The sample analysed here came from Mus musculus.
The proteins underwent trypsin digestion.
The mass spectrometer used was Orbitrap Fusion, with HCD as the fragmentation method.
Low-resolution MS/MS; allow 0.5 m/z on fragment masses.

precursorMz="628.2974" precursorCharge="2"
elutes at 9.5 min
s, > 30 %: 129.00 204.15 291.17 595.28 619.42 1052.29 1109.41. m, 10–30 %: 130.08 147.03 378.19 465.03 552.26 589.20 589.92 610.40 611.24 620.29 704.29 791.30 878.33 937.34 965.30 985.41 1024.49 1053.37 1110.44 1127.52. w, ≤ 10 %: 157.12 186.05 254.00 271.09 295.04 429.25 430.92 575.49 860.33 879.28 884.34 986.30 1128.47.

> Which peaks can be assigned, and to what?
619.42,precursor-H2O^2
291.17,y3
129.00,y1-H2O
204.15,y2
1109.41,b12
1052.29,b11
378.19,y4
965.30,b10
147.03,y1
1110.44,b12 13C
589.20,a6
465.03,y5
937.34,a10
1053.37,b11 13C
552.26,y6
985.41,y11
791.30,b8
878.33,b9
704.29,b7
429.25,b4
186.05,y2-H2O
254.00,b2-NH3
860.33,b9-H2O
879.28,b9 13C
884.34,y10
986.30,y11 13C
271.09,b2

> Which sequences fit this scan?
NRTGSTSSSSSGK
Chance of being right: 0.99
Also possible: n/a